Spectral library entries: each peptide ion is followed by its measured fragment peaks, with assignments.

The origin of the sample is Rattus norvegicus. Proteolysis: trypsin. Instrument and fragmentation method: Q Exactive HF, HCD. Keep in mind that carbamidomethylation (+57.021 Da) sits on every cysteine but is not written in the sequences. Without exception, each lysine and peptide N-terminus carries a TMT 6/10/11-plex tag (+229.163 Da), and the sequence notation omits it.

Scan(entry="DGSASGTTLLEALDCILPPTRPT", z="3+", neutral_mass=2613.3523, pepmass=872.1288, moz=[668.375, 700.438, 216.937, 785.431, 501.261, 631.327, 1019.518, 666.850, 781.459, 566.805, 1132.618, 107.967, 510.267, 120.081, 288.203, 452.262, 677.417, 906.437, 1261.650, 376.276, 844.465, 622.365, 444.720, 133.086, 183.150, 1169.593, 854.456, 1054.574, 243.134, 373.219, 784.431, 1332.681, 230.171, 175.120, 888.419, 211.144, 805.390, 304.292, 474.298, 723.392], h=[100, 36, 36, 29, 24, 18, 17, 15, 15, 14, 13, 12, 11, 11, 11, 11, 11, 10, 10, 9, 9, 8, 8, 8, 8, 7, 7, 7, 7, 7, 6, 6, 6, 6, 6, 6, 6, 5, 5, 5], ann=["y6", "", "", "", "", "", "b9", "", "y7", "", "", "", "", "", "", "internal-PPTR", "", "b8", "b11", "", "", "", "", "", "", "y10", "", "y9", "", "y3", "", "b12", "cleaved tag", "", "b8-H2O", "", "b7", "", "", ""])
Conf.: 99%